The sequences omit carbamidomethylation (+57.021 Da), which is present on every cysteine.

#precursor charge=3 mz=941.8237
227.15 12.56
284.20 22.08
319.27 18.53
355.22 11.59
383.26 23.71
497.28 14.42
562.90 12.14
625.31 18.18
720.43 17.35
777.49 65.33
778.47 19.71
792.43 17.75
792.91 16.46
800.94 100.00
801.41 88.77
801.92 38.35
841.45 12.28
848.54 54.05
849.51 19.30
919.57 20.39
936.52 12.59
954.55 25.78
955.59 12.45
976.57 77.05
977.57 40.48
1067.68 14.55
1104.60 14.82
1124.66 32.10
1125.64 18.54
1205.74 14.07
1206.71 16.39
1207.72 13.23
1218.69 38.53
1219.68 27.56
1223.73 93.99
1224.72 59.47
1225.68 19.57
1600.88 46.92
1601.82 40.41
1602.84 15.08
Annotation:
b2-H2O	227.15
y3	319.27
b11++	562.90
y8	720.43
y9	777.49
y9 isotope	778.47
y18++	800.94
b8	841.45
y10	848.54
y10 isotope	849.51
y11	919.57
b9-H2O	936.52
b9	954.55
b9 isotope	955.59
y12	976.57
y12 isotope	977.57
b10	1067.68
y13	1104.60
b11	1124.66
b11 isotope	1125.64
b12-H2O	1205.74
b12-NH3	1206.71
b12-NH3 isotope	1207.72
y14	1218.69
y14 isotope	1219.68
b12	1223.73
b12 isotope	1224.72
y18	1600.88
y18 isotope	1601.82
Potential peptides:
1. DENGKPLSIIGVPEGVNQGAAGGTGSVTAK	probable, 90%
Mods: none
Formula: C119H199N35O44
Cleavages seen: 13 of 29
Source protein: LTD domain-containing protein (Nmar_0616, A9A383)
Position in protein: 536-565
Precursor neutral mass: 2822.449 Da
Stretches of unproven order: D1-S8, P13-V16, G23-V27, T28-K30

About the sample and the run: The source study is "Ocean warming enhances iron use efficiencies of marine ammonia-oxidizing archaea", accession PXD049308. Source organism: Nitrosopumilus maritimus SCM1. Sample details: strain: SCM1; material: whole cells; medium: trace metal clean medium with 1 mM ammonia. Proteins were cut into peptides with trypsin. These spectra were measured on Orbitrap Fusion. The fragment scans are low resolution (about ±0.5 m/z).